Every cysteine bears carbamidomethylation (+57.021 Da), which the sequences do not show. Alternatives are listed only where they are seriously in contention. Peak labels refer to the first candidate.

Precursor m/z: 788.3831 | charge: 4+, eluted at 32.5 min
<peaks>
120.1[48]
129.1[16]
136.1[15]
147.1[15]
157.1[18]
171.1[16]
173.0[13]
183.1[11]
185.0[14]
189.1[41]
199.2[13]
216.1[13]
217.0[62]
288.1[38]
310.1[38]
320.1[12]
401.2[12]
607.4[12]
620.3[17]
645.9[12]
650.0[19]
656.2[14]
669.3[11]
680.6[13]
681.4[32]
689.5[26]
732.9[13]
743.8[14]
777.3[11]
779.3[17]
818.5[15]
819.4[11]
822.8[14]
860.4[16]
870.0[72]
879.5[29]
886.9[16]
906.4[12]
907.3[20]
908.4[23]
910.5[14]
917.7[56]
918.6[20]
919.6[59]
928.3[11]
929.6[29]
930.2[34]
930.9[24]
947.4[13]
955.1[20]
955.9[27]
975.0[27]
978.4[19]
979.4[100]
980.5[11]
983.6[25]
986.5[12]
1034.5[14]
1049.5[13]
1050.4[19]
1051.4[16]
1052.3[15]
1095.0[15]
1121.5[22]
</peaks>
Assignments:
120.1 imm. F
129.1 y1-18
136.1 imm. Y
147.1 y1
189.1 a2
217.0 b2
288.1 b3
310.1 y2
401.2 b4
732.9 y11^2
908.4 b17^2
917.7 y23^3
930.2 y15^2
986.5 y16^2
1050.4 y17^2
Proposed peptide: SEALDGIDYSKIPLALEEGFEYREDYK (near certain, 99%)
Molecular formula: C142H212N32O49
Intensity explained: 30%
Backbone bonds with an ion: 10 of 26
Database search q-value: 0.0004
Residues whose order the peaks leave open: S1-E2, D5-S10, P13-L16, E18-D25

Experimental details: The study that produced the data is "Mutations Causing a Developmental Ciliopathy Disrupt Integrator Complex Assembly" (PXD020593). The study's record names Drosophila melanogaster and Homo sapiens. The sample: strain: S2. Digest: trypsin. Acquired on Orbitrap Fusion. Fragments were measured at unit resolution, so match them within 0.5 m/z.